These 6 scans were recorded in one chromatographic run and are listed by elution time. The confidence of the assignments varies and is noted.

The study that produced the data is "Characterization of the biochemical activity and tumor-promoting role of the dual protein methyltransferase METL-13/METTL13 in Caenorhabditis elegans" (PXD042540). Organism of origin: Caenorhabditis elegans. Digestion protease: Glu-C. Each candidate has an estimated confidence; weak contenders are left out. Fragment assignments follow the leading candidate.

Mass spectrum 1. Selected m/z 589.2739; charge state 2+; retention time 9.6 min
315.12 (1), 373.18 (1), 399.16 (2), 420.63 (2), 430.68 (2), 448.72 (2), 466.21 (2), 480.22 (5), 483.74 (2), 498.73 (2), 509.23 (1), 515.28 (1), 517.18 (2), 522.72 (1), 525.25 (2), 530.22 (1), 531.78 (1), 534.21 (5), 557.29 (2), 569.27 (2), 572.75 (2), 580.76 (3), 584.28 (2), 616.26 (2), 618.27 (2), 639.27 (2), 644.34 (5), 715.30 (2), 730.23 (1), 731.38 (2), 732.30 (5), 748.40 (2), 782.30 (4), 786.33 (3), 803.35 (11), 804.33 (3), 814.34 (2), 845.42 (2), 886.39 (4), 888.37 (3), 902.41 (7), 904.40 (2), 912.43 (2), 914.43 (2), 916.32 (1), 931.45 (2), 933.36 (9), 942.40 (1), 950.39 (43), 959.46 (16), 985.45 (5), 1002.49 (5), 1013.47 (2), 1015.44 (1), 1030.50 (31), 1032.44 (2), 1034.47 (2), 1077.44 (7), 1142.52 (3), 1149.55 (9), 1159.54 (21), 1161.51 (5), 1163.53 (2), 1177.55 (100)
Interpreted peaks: 534.21 y5, 782.30 y7 +TM(+15.99), 950.39 y9 +PA, 644.34 b6, 731.38 b7 +S, 845.42 b8 +N, 959.46 b9 +N, 1030.50 b10 +A, 886.39 y9-CH4SO, 933.36 y9-NH3, 1013.47 b10-NH3, 580.76 precursor-NH3++, 1177.55 precursor
Putative peptide: VKPATM(+15.99)SNNAE
Assignment confidence: 0.99
Error: -9.5 ppm | Peptide ends: one end was not made by the enzyme | Order taken from the database: V1-K2, P3-A4, T5-M6

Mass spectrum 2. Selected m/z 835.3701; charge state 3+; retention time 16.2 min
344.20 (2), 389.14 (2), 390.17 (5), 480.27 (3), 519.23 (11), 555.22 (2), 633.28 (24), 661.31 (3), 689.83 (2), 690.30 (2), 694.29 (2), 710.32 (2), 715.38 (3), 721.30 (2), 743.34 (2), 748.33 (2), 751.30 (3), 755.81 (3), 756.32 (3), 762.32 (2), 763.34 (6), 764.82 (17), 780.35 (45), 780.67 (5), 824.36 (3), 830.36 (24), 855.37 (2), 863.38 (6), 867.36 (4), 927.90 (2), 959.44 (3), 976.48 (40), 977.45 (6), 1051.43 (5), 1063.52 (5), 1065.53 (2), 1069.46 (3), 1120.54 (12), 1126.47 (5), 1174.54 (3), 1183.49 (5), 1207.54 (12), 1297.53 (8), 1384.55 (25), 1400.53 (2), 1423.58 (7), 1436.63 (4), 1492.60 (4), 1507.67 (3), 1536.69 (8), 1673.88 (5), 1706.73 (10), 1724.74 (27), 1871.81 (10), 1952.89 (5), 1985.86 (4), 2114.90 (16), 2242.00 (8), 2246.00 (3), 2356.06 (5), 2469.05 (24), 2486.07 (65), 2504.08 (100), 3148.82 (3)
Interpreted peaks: 519.23 y4, 633.28 y5 +N, 780.35 y6 +F, 976.48 y8 +PV, 1063.52 y9 +S, 1120.54 y10 +G, 1207.54 y11 +S, 661.31 y12++ +N, 689.83 y13++ +G, 1536.69 y15 +TG, 1952.89 y19, 389.14 b3 +(+42.01)-AM(+15.99)Q, 867.36 b7, 1069.46 b9 +TT, 1126.47 b10 +G, 1183.49 b11 +G, 1297.53 b12 +N, 1384.55 b13 +S, 1724.74 b17, 1871.81 b18 +F, 1985.86 b19 +N, 2114.90 b20 +E, 763.34 y6-NH3, 959.44 y8-NH3, 762.32 b6-H2O, 1051.43 b9-H2O, 1423.58 b14-H2O, 1706.73 b17-H2O, 2504.08 precursor, 344.20 int(PVF), 715.38 int(PVFNEK)
Putative peptide: (+42.01)-AM(+15.99)QYDLSTTGGNSGSPVFNEKNE
Assignment confidence: 0.60
Other candidates: none of these, 0.40

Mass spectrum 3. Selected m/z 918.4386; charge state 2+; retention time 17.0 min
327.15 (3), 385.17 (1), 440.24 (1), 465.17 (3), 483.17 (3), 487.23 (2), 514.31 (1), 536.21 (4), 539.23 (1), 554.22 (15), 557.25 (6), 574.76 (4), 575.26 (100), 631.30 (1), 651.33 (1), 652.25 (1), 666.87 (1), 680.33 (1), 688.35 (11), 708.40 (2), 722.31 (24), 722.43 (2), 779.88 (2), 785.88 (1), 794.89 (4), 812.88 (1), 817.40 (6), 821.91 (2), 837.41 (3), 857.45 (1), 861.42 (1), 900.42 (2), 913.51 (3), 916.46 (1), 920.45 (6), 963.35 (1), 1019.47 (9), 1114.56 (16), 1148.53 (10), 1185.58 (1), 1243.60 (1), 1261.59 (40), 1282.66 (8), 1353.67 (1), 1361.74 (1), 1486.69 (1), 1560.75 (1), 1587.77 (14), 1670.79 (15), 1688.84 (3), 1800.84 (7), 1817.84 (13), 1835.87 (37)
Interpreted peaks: 575.26 y5, 688.35 y6 +I, 817.40 y7 +E, 916.46 y8 +V, 1114.56 y10 +PT, 1185.58 y11 +A, 1282.66 y12 +P, 1353.67 y13 +A, 554.22 b5, 722.31 b7 +PA, 1019.47 b10 +PTV, 1148.53 b11 +E, 574.76 b11++, 1261.59 b12 +I, 631.30 b12++, 1486.69 b14 +PQ, 1587.77 b15 +T, 1688.84 b16 +T, 557.25 y5-H2O, 465.17 b4-H2O, 536.21 b5-H2O, 1243.60 b12-H2O, 785.88 b15-NH3++, 1670.79 b16-H2O, 385.17 int(DTAP)
Putative peptide: (+42.01)-SHDTAPAPTVEIPQTTE
Assignment confidence: 0.65
Other candidates: none of these, 0.35

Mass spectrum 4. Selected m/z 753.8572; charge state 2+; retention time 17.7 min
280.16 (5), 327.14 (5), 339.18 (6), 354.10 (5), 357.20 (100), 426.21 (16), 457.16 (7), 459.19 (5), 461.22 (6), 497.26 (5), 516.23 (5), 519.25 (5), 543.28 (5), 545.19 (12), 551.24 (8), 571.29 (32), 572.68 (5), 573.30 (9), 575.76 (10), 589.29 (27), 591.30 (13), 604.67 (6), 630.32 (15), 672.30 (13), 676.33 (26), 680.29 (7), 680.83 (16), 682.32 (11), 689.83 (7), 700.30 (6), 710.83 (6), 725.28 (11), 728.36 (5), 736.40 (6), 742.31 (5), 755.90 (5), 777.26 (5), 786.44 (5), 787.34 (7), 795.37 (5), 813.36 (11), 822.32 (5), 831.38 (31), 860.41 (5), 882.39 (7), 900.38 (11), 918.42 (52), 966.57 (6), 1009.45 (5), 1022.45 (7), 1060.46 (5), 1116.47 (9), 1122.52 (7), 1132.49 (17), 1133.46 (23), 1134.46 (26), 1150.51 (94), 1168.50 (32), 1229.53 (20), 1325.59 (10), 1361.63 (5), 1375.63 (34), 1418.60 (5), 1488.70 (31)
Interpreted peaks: 630.32 y6, 831.38 y8 +SN, 918.42 y9 +S, 1168.50 y11 +SY, 589.29 b6, 676.33 b7 +S, 1150.51 b12, 1375.63 b14 +PQ, 1361.63 y13-NH3, 571.29 b6-H2O, 1132.49 b12-H2O, 1133.46 b12-NH3, 1229.53 b13-H2O, 1122.52 a12, 1134.46 b12-NH3 isotope
Putative peptide: GAPLSYSSNN(+0.98)GTPQI
Assignment confidence: 0.80
Other candidates: GAPLSYSSN(+0.98)NGTPQI, 0.05; none of these, 0.15
The doubt is over which residue is modified.

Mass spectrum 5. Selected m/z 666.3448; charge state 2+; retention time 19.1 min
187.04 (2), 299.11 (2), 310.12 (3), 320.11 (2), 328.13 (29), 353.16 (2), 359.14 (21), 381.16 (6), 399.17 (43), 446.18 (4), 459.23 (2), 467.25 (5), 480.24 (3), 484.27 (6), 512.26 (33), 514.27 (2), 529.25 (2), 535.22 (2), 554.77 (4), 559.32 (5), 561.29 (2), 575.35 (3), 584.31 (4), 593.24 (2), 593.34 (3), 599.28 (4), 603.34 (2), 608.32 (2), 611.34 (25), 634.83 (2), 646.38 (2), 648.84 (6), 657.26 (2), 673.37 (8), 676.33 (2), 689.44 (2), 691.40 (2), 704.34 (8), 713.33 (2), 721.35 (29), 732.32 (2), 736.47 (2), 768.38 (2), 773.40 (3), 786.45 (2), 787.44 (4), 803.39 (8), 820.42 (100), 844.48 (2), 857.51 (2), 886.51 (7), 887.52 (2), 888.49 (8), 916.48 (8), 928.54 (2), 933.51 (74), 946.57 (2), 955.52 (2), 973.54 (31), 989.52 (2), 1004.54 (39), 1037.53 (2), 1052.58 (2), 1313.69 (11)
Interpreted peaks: 593.24 y5, 721.35 y6 +K, 820.42 y7 +V, 933.51 y8 +I, 467.25 y8++, 1004.54 y9 +A, 559.32 y10++ +L, 611.34 b6, 886.51 b8 +KF, 973.54 b9 +S, 803.39 y7-NH3, 916.48 y8-NH3, 608.32 y11-NH3++, 955.52 b9-H2O, 1052.58 b10-H2O, 584.31 b11-NH3++
Putative peptide: (+42.01)-GDLAIVKFSPNE
Assignment confidence: 0.75
Other candidates: none of these, 0.25

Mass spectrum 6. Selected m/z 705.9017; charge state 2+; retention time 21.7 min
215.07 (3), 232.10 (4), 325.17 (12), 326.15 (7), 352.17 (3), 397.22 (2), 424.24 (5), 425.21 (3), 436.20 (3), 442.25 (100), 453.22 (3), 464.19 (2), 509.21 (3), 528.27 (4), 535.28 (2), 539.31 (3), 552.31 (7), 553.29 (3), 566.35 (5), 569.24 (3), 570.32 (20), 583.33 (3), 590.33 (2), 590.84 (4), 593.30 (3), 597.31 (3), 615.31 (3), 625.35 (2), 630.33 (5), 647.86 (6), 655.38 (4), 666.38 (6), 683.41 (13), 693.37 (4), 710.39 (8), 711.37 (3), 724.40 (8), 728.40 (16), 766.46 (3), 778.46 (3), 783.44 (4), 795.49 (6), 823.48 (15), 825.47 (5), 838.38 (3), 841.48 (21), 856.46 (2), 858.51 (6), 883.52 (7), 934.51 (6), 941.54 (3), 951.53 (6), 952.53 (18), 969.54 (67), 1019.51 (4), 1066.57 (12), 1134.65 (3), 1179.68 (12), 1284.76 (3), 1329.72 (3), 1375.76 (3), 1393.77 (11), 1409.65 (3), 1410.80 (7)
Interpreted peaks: 570.32 y5, 683.41 y6 +L, 883.52 y8 +SL, 528.27 b5, 615.31 b6 +S, 728.40 b7 +L, 841.48 b8 +L, 969.54 b9 +Q, 1066.57 b10 +P, 1179.68 b11 +L, 553.29 y5-NH3, 666.38 y6-NH3, 597.31 b6-H2O, 710.39 b7-H2O, 711.37 b7-NH3, 823.48 b8-H2O, 951.53 b9-H2O, 941.54 a9, 1410.80 precursor
Putative peptide: VSVNQSLLQPLNV
Assignment confidence: 0.99
Error: +0.7 ppm | Peptide ends: one end was not made by the enzyme | Order taken from the database: V1-Q5, N12-V13